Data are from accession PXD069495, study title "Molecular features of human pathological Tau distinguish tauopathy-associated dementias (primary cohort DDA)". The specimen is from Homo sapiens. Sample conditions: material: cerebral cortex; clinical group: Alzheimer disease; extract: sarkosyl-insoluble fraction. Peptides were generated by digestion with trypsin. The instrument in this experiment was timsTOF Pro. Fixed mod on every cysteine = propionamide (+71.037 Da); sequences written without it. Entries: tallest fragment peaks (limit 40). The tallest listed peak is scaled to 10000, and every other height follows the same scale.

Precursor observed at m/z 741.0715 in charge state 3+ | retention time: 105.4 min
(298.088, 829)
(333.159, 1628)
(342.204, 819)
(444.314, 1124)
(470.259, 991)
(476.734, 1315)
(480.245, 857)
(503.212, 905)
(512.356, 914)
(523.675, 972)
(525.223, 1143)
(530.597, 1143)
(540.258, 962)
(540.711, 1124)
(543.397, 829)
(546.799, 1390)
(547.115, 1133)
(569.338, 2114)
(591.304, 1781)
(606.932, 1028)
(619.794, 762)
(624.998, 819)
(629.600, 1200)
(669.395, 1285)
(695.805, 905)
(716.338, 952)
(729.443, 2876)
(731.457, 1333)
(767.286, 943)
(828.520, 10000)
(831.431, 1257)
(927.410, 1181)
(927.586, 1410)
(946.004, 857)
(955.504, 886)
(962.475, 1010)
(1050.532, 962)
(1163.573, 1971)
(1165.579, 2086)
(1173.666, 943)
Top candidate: IIGIN[Deamidated]GDFFANMVVDAVLAIK
Conf.: 70%
Competing matches: IIGINGDFFAN[Deamidated]MVVDAVLAIK (5%)
Positional isomers that this scan does not fully resolve.
Observed mass: 2220.193 Da
Ions assigned for the leading candidate: 333.159 is internal FAN | 444.314 is y4 | 543.397 is y5 | 569.338 is b6 | 729.443 is y7 | 828.520 is y8 | 831.431 is b8 | 927.586 is y9 | 1163.573 is b11